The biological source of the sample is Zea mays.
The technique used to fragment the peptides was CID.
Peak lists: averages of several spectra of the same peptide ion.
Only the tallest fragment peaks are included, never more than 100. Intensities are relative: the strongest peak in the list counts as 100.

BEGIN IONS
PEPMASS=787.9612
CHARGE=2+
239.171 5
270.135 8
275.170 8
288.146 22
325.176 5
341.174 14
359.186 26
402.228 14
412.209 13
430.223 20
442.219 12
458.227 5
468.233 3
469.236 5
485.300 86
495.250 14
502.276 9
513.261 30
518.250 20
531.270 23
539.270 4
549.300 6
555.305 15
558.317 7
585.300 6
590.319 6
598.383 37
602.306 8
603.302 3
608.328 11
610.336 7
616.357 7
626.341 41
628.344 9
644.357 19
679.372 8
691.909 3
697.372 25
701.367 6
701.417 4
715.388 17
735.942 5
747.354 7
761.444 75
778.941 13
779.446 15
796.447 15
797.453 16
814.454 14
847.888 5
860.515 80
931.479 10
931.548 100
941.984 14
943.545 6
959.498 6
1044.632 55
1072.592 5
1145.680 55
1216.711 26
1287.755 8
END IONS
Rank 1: SSLAATLAVYLPLAGK - high, 99%
Elemental formula: C73H123N17O21
Annotated peaks:
| m/z | ion |
|---|---|
| 275.170 | y(3) |
| 485.300 | y(5) |
| 598.383 | y(6) |
| 761.444 | y(7) |
| 860.515 | y(8) |
| 931.548 | y(9) |
| 1044.632 | y(10) |
| 1145.680 | y(11) |
| 1216.711 | y(12) |
| 1287.755 | y(13) |
| 359.186 | b(4) |
| 430.223 | b(5) |
| 531.270 | b(6) |
| 644.357 | b(7) |
| 715.388 | b(8) |
| 814.454 | b(9) |
| 691.909 | y(14)-H2O^2 |
| 341.174 | b(4)-H2O |
| 412.209 | b(5)-H2O |
| 513.261 | b(6)-H2O |
| 626.341 | b(7)-H2O |
| 697.372 | b(8)-H2O |
| 796.447 | b(9)-H2O |
| 959.498 | b(10)-H2O |
| 1072.592 | b(11)-H2O |
| 402.228 | a(5) |
| 616.357 | a(7) |
| 778.941 | precursor-H2O^2 |
| 779.446 | precursor-NH3^2 |